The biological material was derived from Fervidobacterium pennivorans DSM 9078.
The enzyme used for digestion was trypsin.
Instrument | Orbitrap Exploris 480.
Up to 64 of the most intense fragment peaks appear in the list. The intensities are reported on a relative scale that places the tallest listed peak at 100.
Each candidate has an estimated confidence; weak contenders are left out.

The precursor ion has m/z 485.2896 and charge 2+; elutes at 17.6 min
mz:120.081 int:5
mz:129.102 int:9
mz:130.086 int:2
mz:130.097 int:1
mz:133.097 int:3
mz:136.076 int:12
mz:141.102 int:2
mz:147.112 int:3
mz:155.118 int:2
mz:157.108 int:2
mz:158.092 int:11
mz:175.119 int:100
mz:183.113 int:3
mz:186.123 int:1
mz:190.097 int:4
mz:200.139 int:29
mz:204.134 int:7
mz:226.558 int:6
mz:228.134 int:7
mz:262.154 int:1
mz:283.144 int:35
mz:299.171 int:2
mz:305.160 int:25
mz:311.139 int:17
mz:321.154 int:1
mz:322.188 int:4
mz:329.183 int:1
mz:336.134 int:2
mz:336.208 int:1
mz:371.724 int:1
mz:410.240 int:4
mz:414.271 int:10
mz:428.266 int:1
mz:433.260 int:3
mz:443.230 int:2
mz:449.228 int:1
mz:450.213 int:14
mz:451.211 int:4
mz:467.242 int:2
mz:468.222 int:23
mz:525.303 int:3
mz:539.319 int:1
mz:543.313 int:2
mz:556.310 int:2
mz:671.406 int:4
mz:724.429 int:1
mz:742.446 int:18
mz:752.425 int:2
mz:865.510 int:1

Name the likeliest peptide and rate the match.
NIAKEPIGK, firm, 99%

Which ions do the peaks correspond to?
147.11 y1
204.13 y2
414.27 y4
543.31 y5
671.41 y6
336.21 y6++
742.45 y7
371.72 y7++
428.27 y8++
228.13 b2
299.17 b3
556.31 b5
129.10 y1-H2O
130.09 y1-NH3
186.12 y2-H2O
525.30 y5-H2O
724.43 y7-H2O
410.24 b4-NH3
200.14 a2
329.18 int(AKE)

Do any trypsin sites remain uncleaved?
The enzyme failed to cut after K4, giving a count of 1.

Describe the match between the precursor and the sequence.
The calculated value is m/z 485.2900, and the resulting error is -0.9 ppm.

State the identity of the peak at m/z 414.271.
Peak m/z 414.271 -> y4: the last 4 residues (PIGK), charge 1+.